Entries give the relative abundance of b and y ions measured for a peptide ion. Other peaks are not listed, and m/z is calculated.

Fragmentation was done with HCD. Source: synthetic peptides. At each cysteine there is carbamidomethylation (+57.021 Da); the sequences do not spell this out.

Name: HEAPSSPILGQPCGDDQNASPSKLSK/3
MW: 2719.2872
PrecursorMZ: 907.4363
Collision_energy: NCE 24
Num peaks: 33
234.145 8 y2
267.109 76 b2
338.146 48 b3
347.229 8 y3
353.661 8 b7^2
410.203 12 b8^2
466.745 20 b9^2
495.256 12 b10^2
530.293 16 y10^2
587.807 12 y11^2
609.263 20 b6
659.409 24 y6
746.441 16 y7
802.373 100 y15^2
817.478 8 y8
819.400 52 b8
866.402 4 y16^2
894.913 24 y17^2
931.521 8 y9
932.484 28 b9
951.455 12 y18^2
989.505 12 b10
1056.523 16 y20^2
1059.579 8 y10
1100.039 4 y21^2
1117.564 60 b11
1174.606 4 y11
1192.082 64 y23^2
1227.600 64 y24^2
1292.121 12 y25^2
1346.655 4 y13
1603.738 36 y15
1661.722 4 b16

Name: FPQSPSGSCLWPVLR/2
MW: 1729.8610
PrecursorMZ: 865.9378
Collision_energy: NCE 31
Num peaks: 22
175.119 9 y1
245.128 11 b2
288.203 4 y2
373.187 13 b3
387.271 1 y3
460.219 29 b4
484.324 55 y4
636.332 23 y11^2
644.304 2 b6
670.404 16 y5
679.848 11 y12^2
743.877 4 y13^2
792.404 52 y14^2
943.518 7 y7
1030.550 6 y8
1061.472 3 b10
1087.572 11 y9
1174.604 10 y10
1247.551 6 b11
1271.656 100 y11
1358.688 45 y12
1486.747 16 y13

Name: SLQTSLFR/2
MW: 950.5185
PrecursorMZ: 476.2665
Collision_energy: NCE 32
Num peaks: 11
175.119 20 y1
201.123 36 b2
261.655 3 y4^2
322.187 31 y2
329.182 6 b3
376.208 2 y6^2
430.230 2 b4
435.271 14 y3
522.303 42 y4
623.351 93 y5
751.410 100 y6

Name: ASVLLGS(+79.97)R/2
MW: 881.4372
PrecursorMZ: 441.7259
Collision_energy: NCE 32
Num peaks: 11
159.076 79 b2
175.119 95 y1
258.145 70 b3
313.157 10 y5^2
342.117 5 y2
371.229 28 b4
399.139 23 y3
512.223 100 y4
625.307 100 y5
724.375 24 y6
811.407 8 y7

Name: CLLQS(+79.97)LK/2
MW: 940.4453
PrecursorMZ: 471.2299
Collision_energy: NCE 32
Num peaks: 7
147.113 100 y1
260.197 52 y2
274.122 79 b2
387.206 18 b3
427.195 12 y3
668.338 64 y5
781.422 12 y6

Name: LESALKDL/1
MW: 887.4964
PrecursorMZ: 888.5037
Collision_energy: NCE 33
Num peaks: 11
243.134 49 b2
330.166 43 b3
375.224 100 y3
401.203 83 b4
488.308 30 y4
514.287 26 b5
559.345 7 y5
642.382 7 b6
646.377 26 y6
757.409 55 b7
775.420 13 y7

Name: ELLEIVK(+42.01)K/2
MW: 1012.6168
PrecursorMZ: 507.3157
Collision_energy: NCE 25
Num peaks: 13
147.113 17 y1
243.134 80 b2
317.218 28 y2
356.218 12 b3
386.252 44 y6^2
416.287 67 y3
442.794 4 y7^2
485.261 7 b4
529.371 91 y4
598.345 2 b5
658.413 100 y5
697.413 2 b6
771.497 81 y6

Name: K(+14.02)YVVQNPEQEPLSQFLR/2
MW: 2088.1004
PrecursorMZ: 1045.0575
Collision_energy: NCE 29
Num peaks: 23
175.119 9 y1
306.181 8 b2
405.250 20 b3
435.271 3 y3
504.318 26 b4
632.377 29 b5
650.362 3 y5
746.420 49 b6
843.472 3 b7
860.499 38 y7
972.515 9 b8
989.541 15 y8
1100.573 11 b9
1117.600 12 y9
1229.616 22 b10
1246.643 4 y10
1326.669 3 b11
1343.695 100 y11
1439.753 4 b12
1457.738 37 y12
1585.797 31 y13
1684.865 17 y14
1783.934 14 y15

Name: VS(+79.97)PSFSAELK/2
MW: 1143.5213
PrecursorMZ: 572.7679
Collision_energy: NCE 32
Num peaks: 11
147.113 33 y1
260.197 47 y2
267.074 33 b2
389.239 11 y3
439.735 33 y8^2
460.277 14 y4
547.309 45 y5
694.377 52 y6
781.409 100 y7
878.462 62 y8
1045.460 3 y9

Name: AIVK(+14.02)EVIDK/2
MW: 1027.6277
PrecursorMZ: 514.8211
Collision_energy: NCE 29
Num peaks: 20
147.113 80 y1
185.128 31 b2
262.140 98 y2
284.197 4 b3
327.713 1 b6^2
373.226 6 y6^2
375.224 13 y3
422.761 44 y7^2
426.307 1 b4
441.768 1 b8^2
474.292 10 y4
479.303 17 y8^2
555.350 42 b5
603.335 10 y5
654.419 93 b6
745.445 21 y6
767.503 72 b7
844.514 43 y7
882.529 100 b8
957.598 1 y8

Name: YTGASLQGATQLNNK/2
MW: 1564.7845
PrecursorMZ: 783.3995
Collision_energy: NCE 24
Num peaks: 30
147.113 7 y1
261.156 15 y2
265.118 20 b2
322.140 15 b3
375.199 30 y3
393.177 22 b4
480.209 11 b5
487.257 2 y9^2
488.283 24 y4
543.799 2 y10^2
587.315 4 y11^2
593.293 17 b6
616.341 13 y5
651.344 22 y13^2
701.868 15 y14^2
717.389 30 y6
721.352 24 b7
778.373 4 b8
788.426 15 y7
845.448 100 y8
849.410 9 b9
950.458 4 b10
973.506 57 y9
1078.516 4 b11
1086.590 24 y10
1173.622 39 y11
1191.600 7 b12
1244.659 4 y12
1301.681 20 y13
1305.643 2 b13

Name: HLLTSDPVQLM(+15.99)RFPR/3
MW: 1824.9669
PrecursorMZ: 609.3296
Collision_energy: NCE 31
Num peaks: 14
175.119 2 y1
251.150 81 b2
272.172 3 y2
364.234 9 b3
382.701 2 b7^2
419.240 3 y3
465.282 2 b4
580.324 95 y9^2
637.837 2 y10^2
667.341 23 b6
681.353 6 y11^2
731.877 26 y12^2
788.419 100 y13^2
844.961 33 y14^2

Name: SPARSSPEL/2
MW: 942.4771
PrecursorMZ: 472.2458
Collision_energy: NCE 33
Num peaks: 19
132.102 47 y1
185.092 13 b2
250.135 4 b5^2
256.129 2 b3
261.145 1 y2
293.651 16 b6^2
342.177 22 b7^2
358.197 15 y3
406.698 8 b8^2
412.230 8 b4
428.730 6 y8^2
445.229 1 y4
499.262 18 b5
586.294 100 b6
683.347 1 b7
688.362 5 y6
759.400 24 y7
812.390 93 b8
856.452 7 y8